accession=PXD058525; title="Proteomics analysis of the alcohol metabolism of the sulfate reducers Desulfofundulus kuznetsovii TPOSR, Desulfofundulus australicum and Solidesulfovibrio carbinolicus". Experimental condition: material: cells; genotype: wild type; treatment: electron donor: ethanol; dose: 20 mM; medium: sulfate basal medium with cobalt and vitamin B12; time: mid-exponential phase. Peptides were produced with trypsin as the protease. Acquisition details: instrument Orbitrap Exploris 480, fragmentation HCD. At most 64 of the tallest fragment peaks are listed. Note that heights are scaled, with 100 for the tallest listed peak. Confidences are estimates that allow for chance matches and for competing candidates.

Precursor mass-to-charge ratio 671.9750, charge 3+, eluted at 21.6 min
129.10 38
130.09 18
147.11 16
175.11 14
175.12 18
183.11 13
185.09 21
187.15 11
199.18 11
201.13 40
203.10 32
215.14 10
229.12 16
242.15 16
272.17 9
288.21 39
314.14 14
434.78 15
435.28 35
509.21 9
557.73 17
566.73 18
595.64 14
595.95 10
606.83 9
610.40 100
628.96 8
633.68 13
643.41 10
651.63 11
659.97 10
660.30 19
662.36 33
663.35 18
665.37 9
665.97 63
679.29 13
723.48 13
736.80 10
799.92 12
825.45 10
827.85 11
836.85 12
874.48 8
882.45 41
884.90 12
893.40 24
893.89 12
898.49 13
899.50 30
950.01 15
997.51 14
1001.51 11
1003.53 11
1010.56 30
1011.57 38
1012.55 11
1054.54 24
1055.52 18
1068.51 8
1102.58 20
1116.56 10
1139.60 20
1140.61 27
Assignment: EVLTVDNHADGPYVYQR plus a calcium ion in place of two protons (+37.947 Da), site not determined
Probability correct: 90%
From protein: Pre-heme d1 synthase (ahbC, A0A4V0YR99) | Neutral mass: 2012.903 Da
Ion assignments: 175.12 -> y1, 201.13 -> a2, 229.12 -> b2, 509.21 -> b9(2+), 557.73 -> b10-H2O(2+), 566.73 -> b10(2+), 660.30 -> y11(2+), 665.97 -> prec-H2O(3+), 736.80 -> y12(2+), 827.85 -> y14-H2O(2+), 836.85 -> y14(2+), 882.45 -> y7, 893.40 -> y15(2+), 1068.51 -> y9